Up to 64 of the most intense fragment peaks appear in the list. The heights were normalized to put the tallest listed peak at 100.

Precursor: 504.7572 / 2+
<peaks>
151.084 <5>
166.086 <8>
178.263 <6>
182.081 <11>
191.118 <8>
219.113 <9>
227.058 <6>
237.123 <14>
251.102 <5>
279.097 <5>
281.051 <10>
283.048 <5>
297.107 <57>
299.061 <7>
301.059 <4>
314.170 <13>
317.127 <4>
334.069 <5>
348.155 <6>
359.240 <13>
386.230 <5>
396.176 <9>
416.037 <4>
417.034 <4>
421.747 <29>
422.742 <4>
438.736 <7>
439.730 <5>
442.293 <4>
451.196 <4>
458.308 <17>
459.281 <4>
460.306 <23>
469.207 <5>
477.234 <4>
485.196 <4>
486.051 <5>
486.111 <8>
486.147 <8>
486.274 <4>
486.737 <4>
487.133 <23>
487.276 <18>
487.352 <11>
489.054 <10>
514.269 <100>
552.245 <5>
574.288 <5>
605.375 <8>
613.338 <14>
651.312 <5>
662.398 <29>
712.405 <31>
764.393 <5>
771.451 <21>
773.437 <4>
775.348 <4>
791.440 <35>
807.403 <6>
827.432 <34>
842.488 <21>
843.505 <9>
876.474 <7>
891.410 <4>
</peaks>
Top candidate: LPM[Oxidation]GVVVDY (0.99)
Monoisotopic mass: 1007.4998 Da; Mass error: +0.1 ppm; Explained intensity: 37%; Cleavages seen: 4 of 8; Protein: Nuclear pore complex protein Nup214 (NUP214, P35658); Protein's organism: Homo sapiens; Measured neutral mass: 1007.500 Da
Fragment annotation:
182.081: y1
297.107: y2
396.176: y3
514.269: b5
613.338: b6
712.405: b7
827.432: b8
279.097: y2-18
477.234: y4-18
486.274: a5
314.170: int(VVD)
Further peaks fit a co-eluting peptide: FAEGFVRAL [z=2] - b2 219.113, b3 348.155, y3 359.240, y4 458.308, b5 552.245, y5 605.375, b6 651.312, y6 662.398, y7 791.440

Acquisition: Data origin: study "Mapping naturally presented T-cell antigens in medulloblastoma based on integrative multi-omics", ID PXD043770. The sample is from Homo sapiens. Sample conditions: material: brain tumor tissue; clinical group: medulloblastoma; extract: HLA class I immunoprecipitation (W6/32). There was no protease digestion in this experiment. These are CID spectra acquired on Orbitrap Fusion Lumos.